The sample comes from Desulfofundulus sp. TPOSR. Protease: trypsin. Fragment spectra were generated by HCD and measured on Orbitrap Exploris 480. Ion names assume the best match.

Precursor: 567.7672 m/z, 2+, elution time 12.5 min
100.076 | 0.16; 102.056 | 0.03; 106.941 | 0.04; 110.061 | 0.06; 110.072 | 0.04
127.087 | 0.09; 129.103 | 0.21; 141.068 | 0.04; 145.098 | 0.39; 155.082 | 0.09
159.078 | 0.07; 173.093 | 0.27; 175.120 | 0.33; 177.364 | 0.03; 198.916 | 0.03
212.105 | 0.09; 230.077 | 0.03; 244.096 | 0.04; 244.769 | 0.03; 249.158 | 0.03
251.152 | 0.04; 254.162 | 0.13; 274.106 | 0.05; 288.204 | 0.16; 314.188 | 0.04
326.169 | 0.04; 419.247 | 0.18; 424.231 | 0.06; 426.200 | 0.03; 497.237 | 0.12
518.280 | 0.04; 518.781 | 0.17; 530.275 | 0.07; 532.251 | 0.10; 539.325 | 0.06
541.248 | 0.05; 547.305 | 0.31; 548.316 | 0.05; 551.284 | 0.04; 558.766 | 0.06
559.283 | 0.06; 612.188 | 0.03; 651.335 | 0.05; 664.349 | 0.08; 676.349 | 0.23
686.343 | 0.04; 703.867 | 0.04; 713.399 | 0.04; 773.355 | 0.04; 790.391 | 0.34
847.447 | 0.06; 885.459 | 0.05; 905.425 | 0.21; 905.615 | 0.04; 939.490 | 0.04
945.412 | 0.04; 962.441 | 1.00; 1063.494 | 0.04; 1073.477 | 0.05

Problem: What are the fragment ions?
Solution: {"175.120": "y1", "288.204": "y2", "419.247": "y3", "547.305": "y4", "676.349": "y5", "790.391": "y6", "905.425": "y7", "962.441": "y8", "1063.494": "y9", "532.251": "y9^2", "173.093": "b2", "530.275": "y4-17", "945.412": "y8-17", "155.082": "b2-18", "212.105": "b3-18", "145.098": "a2", "558.766": "prec-18^2", "141.068": "internal TG-18", "159.078": "internal TG", "230.077": "internal DN", "244.096": "internal NE", "274.106": "internal TGD", "102.056": "Imm-E"}

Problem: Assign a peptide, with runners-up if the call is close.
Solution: ATGDNEQMIR (0.99)

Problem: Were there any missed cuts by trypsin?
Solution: Zero missed sites.

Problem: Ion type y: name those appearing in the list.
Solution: y1, y2, y3, y4, y5, y6, y7, y8 and y9.

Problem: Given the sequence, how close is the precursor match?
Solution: That is an error of +5.6 ppm, since the calculated m/z is 567.7640.

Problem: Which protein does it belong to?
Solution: ABC transporter permease (GFC01_14480, A0A6N7IV72, Desulfofundulus thermobenzoicus), residues 163 to 172 (other genes whose proteins hold it: 1).